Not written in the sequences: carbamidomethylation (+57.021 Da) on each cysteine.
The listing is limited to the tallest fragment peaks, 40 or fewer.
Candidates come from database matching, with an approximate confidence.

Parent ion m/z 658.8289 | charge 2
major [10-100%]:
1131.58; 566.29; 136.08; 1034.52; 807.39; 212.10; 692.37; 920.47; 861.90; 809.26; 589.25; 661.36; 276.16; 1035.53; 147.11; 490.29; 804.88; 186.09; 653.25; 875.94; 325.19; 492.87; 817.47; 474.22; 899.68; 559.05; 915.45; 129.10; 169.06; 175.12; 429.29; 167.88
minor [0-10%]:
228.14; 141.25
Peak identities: y1 +K 147.11; y2 +E 276.16; y4 +TL 490.29; y6 +MA 692.37; y7 +D 807.39; y8 +L 920.47; y9 +N 1034.52; y10 +P 1131.58; y10++ 566.29; b2 +AN 186.09; y1-H2O 129.10; b2-NH3 169.06; int NP 212.10; int PNL 325.19
Match: ANPNLDMATLEK (0.99)
Mods: none | Precursor error: -0.7 ppm | Explained intensity: 58% | Bonds covered: 8 of 11 | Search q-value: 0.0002 | Protein: Uncharacterized protein LOC113504141 (LOC113504141, A0A7E5WN33) | Location: 726-737 | Organism: Trichoplusia ni | Order taken from the database: A1-N2, M7-A8, T9-L10

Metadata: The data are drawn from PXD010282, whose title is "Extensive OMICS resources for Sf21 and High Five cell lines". The study covers Spodoptera frugiperda and Trichoplusia ni. Experimental condition: strain: High Five; material: cells; extract: tryptic peptides, high pH reversed-phase prefractionated; method: MaxQuant Andromeda peak list, HCD FTMS. Digestion protease: trypsin. Peaks come from MaxQuant's processed lists, in which most multiply charged fragments are given as 1+.